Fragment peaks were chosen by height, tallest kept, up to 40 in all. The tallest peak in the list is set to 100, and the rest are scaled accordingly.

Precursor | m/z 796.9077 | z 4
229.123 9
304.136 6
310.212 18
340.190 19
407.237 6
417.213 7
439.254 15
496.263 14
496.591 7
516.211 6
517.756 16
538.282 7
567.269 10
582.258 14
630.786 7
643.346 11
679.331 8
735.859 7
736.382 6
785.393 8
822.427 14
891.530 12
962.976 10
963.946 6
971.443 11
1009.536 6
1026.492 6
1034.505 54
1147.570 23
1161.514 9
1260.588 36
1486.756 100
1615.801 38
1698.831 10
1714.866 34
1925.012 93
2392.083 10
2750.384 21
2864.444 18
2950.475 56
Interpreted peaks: 822.427: y7; 1034.505: y9 +PD; 517.756: y9²⁺; 1147.570: y10 +L; 1486.756: y13 +PEI; 496.263: y13³⁺; 1615.801: y14 +E; 1714.866: y15 +V; 1925.012: y17 +PI; 2750.384: y24; 2950.475: y26 +SI; 1161.514: b10; 1260.588: b11 +V; 630.786: b11²⁺; 679.331: b12²⁺ +P; 735.859: b13²⁺ +I; 785.393: b14²⁺ +V; 1698.831: b15 +E; 962.976: b17²⁺ +PE; 417.213: b4-H2O; 516.211: b9-NH3²⁺; 310.212: internal-IVP; 407.237: internal-HGIV; 439.254: internal-PIVE
Possible identities: {"YASIC[+57.0215]QMHGIVPIVEPEILPDGD[-18.0106]HDLKR": "15%", "YASIC[+57.0215]QMHGIVPIVEPEILPDGDHD[-18.0106]LKR": "15%"}
Positional isomers that this scan does not fully resolve.
Observed mass: 3183.602 Da

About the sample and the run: For digestion, trypsin was used. Spectrometer: timsTOF Pro.